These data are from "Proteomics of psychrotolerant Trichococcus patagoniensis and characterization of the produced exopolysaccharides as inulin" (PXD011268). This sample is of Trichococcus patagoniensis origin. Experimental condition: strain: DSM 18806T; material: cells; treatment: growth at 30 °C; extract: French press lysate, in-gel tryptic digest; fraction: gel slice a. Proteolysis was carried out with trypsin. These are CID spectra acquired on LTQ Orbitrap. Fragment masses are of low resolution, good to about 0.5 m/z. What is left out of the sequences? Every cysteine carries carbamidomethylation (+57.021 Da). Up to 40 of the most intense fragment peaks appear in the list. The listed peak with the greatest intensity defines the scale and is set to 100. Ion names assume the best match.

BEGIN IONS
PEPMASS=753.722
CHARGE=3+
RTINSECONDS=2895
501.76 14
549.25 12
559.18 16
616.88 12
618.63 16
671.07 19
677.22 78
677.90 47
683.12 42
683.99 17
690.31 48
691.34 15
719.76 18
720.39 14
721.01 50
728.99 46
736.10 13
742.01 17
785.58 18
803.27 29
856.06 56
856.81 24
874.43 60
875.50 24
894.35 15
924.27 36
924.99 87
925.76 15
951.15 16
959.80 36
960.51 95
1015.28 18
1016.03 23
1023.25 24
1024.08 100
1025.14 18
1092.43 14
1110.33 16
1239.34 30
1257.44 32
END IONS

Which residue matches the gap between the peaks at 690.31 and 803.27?
That is a gap of 112.96, so it matches leucine or isoleucine (L/I) (residue mass 113.08).

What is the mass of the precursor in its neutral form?
Multiplying (m/z − 1.00728) by 3 gives a neutral mass of 2258.144 Da.

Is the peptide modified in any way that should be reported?
Nope.

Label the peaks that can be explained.
y9 2+ 501.76
b5 549.25
y5 559.18
y16 3+ 616.88
y11 2+ 618.63
y12 2+ or y18 3+ 683.12
y6 690.31
y6 13C 691.34
b13-H2O 2+ 719.76
y19 3+ 721.01
b13 2+ 728.99
b14 2+ 785.58
y7 803.27
y15 2+ 856.06
y8 874.43
y8 13C 875.50
b8 894.35
y16 2+ 924.27
b17 2+ or y17-H2O 2+ 951.15
y17 2+ 959.80
b9 1023.25
y18 2+ 1024.08
b10-H2O 1092.43
b10 1110.33
b11 1257.44

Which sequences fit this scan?
VLQAHSEEESFKAIMEALAR
Chance of being right: 99%

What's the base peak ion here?
The signal at m/z 1024.08 corresponds to y18 2+, namely the last 18 residues (QAHSEEESFKAIMEALAR), charge 2+.

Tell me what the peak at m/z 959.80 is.
m/z 959.80 is labelled y17 2+, which refers to the last 17 residues (AHSEEESFKAIMEALAR), charge 2+.

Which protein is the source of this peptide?
Glycine--tRNA ligase beta subunit (glyS, A0A2T5IKB5), residues 568 to 587.